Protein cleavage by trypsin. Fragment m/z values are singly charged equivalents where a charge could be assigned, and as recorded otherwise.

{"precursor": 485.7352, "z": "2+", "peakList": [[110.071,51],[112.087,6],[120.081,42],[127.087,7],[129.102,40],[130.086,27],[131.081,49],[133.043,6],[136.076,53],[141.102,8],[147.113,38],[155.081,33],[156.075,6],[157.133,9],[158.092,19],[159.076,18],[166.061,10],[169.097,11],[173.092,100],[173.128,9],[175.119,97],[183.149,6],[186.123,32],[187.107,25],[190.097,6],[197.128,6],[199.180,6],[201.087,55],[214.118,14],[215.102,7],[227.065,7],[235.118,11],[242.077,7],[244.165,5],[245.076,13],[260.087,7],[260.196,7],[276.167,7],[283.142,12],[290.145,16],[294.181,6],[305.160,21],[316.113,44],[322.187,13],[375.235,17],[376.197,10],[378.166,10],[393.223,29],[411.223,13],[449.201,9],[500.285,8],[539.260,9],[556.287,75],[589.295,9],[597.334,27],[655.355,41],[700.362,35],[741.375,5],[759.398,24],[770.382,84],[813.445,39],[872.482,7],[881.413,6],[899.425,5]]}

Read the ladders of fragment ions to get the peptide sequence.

Precursor: m/z 485.7352; charge: 2+; neutral mass: 969.456 Da.

y series | from C-terminus | start H2O + H+ (19.018):
y1 175.119: +156.101 = R
y2 322.187: +147.068 = F
y3 393.223: +71.036 = A
y4 556.287: +163.064 = Y
y5 655.355: +99.068 = V
y6 770.382: +115.027 = D
y7 899.425: +129.043 = E
From the end of the y ladder to the whole peptide (MH+): 71.04 = A

The b ladder begins at 1.007 (a proton) and is read from the N-terminus:
b2 201.087: +200.080 = a gap, perhaps A + E
b3 316.113: +115.026 = D

Peptide: AEDVYAFR | calculated mass: 969.456 Da.

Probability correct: 99%
Identified fragments: 175.119 = y1 +R; 322.187 = y2 +F; 393.223 = y3 +A; 556.287 = y4 +Y; 655.355 = y5 +V; 770.382 = y6 +D; 899.425 = y7 +E; 201.087 = b2 +AE; 316.113 = b3 +D; 158.092 = y1-NH3; 305.160 = y2-NH3; 376.197 = y3-NH3; 539.260 = y4-NH3; 881.413 = y7-H2O; 173.092 = a2; 187.107 = internal DV-CO; 215.102 = internal DV; 227.065 = internal ED-H2O; 245.076 = internal ED; 378.166 = internal DVY; 449.201 = internal DVYA; 112.087 = immonium R-NH3; 120.081 = immonium F; 136.076 = immonium Y